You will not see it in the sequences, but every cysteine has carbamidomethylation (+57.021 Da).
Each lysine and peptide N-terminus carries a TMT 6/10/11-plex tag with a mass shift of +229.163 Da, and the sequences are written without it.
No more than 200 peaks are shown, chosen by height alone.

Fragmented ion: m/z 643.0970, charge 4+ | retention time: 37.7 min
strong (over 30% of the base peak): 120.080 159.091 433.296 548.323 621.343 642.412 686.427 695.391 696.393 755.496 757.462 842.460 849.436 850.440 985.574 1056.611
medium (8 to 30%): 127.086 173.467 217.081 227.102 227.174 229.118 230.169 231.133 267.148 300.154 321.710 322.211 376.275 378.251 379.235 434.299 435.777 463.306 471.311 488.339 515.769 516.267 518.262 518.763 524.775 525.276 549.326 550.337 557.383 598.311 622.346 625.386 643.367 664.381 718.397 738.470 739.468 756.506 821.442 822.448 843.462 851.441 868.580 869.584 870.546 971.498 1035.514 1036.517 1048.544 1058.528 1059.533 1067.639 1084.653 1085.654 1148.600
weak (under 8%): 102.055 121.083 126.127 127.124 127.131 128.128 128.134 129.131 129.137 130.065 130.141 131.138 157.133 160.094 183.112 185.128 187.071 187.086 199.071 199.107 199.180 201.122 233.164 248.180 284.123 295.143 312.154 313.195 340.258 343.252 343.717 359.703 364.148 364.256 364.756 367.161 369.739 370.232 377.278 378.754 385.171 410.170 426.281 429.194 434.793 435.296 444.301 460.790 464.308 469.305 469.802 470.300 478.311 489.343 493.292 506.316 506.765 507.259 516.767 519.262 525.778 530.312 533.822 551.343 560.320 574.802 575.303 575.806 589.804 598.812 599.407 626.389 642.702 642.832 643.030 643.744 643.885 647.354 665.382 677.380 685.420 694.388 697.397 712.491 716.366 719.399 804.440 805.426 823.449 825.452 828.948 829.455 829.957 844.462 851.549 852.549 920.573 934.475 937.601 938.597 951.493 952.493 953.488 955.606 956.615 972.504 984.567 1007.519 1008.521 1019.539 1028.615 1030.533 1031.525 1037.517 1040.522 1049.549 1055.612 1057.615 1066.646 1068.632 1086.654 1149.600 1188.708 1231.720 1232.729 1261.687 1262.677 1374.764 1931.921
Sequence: YLDPMWLLLFPEGTNSSK
Confidence: 99%
Molecular formula: C115[13C]8H187N23[15N]2O32S
Intensity explained: 32%
Bond coverage: 15 of 17
From protein: Acyltransferase-like protein (CTHT_0068560, G0SH37)
Neutral mass: 2568.359 Da
What each peak is:
* 376.275 = y1
* 463.306 = y2
* 550.337 = y3
* 664.381 = y4
* 822.448 = y6
* 951.493 = y7
* 1048.544 = y8
* 524.775 = y8++
* 598.311 = y9++
* 516.767 = y16++++
* 506.316 = b2
* 621.343 = b3
* 718.397 = b4
* 849.436 = b5
* 1035.514 = b6
* 1148.600 = b7
* 1261.687 = b8
* 1374.764 = b9
* 647.354 = y4-NH3
* 804.440 = y6-H2O
* 805.426 = y6-NH3
* 1030.533 = y8-H2O
* 1031.525 = y8-NH3
* 515.769 = y8-H2O++
* 821.442 = a5
* 1007.519 = a6
* 284.123 = internal PEG
* 340.258 = internal LLL
* 385.171 = internal PEGT
* 102.055 = imm. E
* 120.080 = imm. F
* 159.091 = imm. W
* 230.169 = intact tag
* 126.127 = reporter
* 127.124 = reporter
* 127.131 = reporter
* 128.128 = reporter
* 128.134 = reporter
* 129.131 = reporter
* 129.137 = reporter
* 130.141 = reporter
* 131.138 = reporter
* 121.083 = imm. F iso1
* 160.094 = imm. W iso1
* 377.278 = y1 iso1
* 464.308 = y2 iso1
* 516.267 = y8-H2O++ iso1
* 525.276 = y8++ iso1
* 525.778 = y8++ iso2
* 551.343 = y3 iso1
* 598.812 = y9++ iso1
* 622.346 = b3 iso1
* 665.382 = y4 iso1
* 719.399 = b4 iso1
* 823.449 = y6 iso1
* 850.440 = b5 iso1
* 851.441 = b5 iso2
* 952.493 = y7 iso1
* 953.488 = y7 iso2
* 1008.521 = a6 iso1
* 1036.517 = b6 iso1
* 1037.517 = b6 iso2
* 1049.549 = y8 iso1
* 1149.600 = b7 iso1

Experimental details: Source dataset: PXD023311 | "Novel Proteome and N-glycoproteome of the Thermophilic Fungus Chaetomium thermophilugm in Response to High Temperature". Sample origin: Thermochaetoides thermophila. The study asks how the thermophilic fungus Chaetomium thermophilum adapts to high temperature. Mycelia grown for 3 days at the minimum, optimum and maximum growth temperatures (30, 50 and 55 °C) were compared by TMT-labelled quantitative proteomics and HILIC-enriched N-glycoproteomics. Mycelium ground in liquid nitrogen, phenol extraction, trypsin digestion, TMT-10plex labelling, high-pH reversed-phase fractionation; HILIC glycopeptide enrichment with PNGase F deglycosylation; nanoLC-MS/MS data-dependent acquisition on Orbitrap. Recorded for this sample: strain: CGMCC 3.17990; material: mycelium; medium: CCM medium; time: 3 days growth; temperature: 30, 50 and 55 °C mixed in one TMT set; fraction: 1. Cleaved with trypsin. Recorded with HCD fragmentation (instrument: Q Exactive Plus).